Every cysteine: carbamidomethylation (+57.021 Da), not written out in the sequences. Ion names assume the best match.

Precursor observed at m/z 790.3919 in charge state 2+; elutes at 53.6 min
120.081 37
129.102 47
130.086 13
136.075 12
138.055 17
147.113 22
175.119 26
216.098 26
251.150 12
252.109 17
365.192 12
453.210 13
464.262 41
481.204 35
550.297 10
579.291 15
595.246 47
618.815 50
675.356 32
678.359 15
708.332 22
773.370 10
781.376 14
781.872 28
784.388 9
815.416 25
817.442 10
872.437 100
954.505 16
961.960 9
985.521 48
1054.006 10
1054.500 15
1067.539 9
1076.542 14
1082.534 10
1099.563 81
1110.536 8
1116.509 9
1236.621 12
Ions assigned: y1 +R 175.119; y4 +AAF 464.262; y5 +D 579.291; y6 +V 678.359; y7 +H 815.416; y8 +G 872.437; y9 +I 985.521; y10 +N 1099.563; y11 +H 1236.621; y11²⁺ 618.815; y12²⁺ +I 675.356; b4 481.204; b5 +N 595.246; b6 +I 708.332; b10 1116.509; y10-NH3 1082.534; a4 453.210; precursor-H2O²⁺ 781.376; precursor-NH3²⁺ 781.872; internal-IH 251.150; internal-HN 252.109; internal-IHN 365.192; immonium F 120.081
Plausible peptides:
1) DDIHNIGHVDAAFR, probability 0.90
Modifications: none; Precursor mass error: +9.7 ppm; Matched intensity: 73%; Backbone bonds with an ion: 10 of 13; Precursor neutral mass: 1578.769 Da; Cleavage: one end was not made by the enzyme; Residues the ladder does not order: A11-F13

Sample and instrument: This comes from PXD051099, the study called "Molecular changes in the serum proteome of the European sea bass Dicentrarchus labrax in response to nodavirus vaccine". Organism: Dicentrarchus labrax. The sample: material: blood serum. The protease used was trypsin. Instrument: Orbitrap Exploris 480.